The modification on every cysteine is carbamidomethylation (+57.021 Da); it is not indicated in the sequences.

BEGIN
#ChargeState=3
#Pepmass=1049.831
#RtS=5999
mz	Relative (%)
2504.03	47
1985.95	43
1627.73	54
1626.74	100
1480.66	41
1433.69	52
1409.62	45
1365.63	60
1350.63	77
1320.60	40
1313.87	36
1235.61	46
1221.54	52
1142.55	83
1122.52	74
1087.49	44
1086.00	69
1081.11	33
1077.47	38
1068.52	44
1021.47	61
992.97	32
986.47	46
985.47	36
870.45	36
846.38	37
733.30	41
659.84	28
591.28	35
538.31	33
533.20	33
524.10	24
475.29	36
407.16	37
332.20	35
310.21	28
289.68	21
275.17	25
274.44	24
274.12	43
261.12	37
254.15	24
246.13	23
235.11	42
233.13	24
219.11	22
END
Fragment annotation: y2 = 275.17; y4 = 475.29; y7 = 870.45; y8 = 985.47; y9 = 1122.52; y10 = 1235.61; y11 = 1350.63; y13 = 1626.74; y17^2 = 992.97; y19^2 = 1086.00; y20^2 = 1142.55; b3 = 332.20; b6 = 591.28; b7-H2O = 733.30; b8-H2O = 846.38; int FS = 235.11; int CI-CO = 246.13; int CI = 274.12; int FSGD = 407.16
Top hit: ALFSGDCILGEGTTVFEDLHDYMTSLQK
Confidence: very likely
Other contenders: nothing close
Formula: C138H211N33O47S2; Calculated mass: 3146.4577 Da; Explained intensity: 47%; Backbone bonds with an ion: 13 of 27; Order taken from the database: A1-F3, S4-D6, C7-I8, G10-E11, G12-V15, F16-E17, Y22-T24, S25-L26, Q27-K28

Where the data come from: Enzyme used for proteolysis: trypsin. Fragmentation was done with HCD.